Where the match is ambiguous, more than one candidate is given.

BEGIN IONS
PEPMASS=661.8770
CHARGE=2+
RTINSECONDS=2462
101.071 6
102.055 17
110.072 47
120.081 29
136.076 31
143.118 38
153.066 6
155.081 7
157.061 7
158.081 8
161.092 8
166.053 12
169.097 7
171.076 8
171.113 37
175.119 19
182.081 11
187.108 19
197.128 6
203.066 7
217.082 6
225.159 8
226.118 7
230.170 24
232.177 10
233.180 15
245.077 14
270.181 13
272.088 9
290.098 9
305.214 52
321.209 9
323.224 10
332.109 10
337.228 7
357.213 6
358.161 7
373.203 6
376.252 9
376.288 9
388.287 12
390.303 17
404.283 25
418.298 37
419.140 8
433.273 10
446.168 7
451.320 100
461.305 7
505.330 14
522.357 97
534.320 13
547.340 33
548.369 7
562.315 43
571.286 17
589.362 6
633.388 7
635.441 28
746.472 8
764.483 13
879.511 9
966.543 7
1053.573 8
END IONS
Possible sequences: {"GLVSSDELAK(+304.21)": "high"}
Formula: C51[13C]7H100N12[15N]2O20 | Calculated mass: 1321.7414 Da | Precursor mass error: -1.5 ppm | Cleavages seen: 8 of 9 | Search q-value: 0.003 | From protein: Spectrin alpha chain, non-erythrocytic 1 (SPTAN1, Q13813) | Order taken from the database: G1-L2
Fragment matches:
102.055  E immonium
143.118  a2
171.113  b2
270.181  b3
272.088  int SSD-H2O
290.098  int SSD
305.214  cleaved tag
332.109  int SDE
357.213  b4
358.161  int DEL
419.140  int SSDE
451.320  y1
505.330  y2-NH3
522.357  y2
635.441  y3
746.472  y4-H2O
764.483  y4
879.511  y5
966.543  y6
1053.573  y7

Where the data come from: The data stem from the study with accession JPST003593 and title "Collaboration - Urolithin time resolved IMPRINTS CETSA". Material from Homo sapiens was analysed. Recorded for this sample: strain: HEK293; material: cells; fraction: 2. Digestion was done with trypsin. Instrument: Q Exactive; fragmentation: HCD.